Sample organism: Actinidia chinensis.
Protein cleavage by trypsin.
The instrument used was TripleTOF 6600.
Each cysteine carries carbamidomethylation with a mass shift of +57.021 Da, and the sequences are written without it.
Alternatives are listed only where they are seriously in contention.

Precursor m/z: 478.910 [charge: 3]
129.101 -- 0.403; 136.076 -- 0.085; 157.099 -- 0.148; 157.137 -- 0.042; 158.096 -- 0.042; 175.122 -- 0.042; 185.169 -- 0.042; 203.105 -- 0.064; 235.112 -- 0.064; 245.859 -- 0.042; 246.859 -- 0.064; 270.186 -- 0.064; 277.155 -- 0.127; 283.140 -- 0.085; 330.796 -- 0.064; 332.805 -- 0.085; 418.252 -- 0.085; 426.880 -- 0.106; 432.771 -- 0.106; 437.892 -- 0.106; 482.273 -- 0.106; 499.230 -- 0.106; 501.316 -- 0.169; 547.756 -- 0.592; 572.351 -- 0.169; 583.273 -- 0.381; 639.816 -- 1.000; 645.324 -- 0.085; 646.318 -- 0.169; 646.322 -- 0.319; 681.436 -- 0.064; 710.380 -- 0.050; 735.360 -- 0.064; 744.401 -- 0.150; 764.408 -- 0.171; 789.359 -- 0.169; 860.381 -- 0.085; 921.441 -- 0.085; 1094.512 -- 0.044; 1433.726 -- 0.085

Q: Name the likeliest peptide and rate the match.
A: GVIAPHAGYSYSGR (firm, 99%)

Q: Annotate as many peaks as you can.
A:
a2: 129.101
imm Y: 136.076
b2: 157.099
y1-NH3: 158.096
y1: 175.122
b3: 270.186
y12+++: 426.880
y9++: 499.230
y10++: 547.756
y11++: 583.273
y12++: 639.816
y7: 789.359
y8: 860.381
y10: 1094.512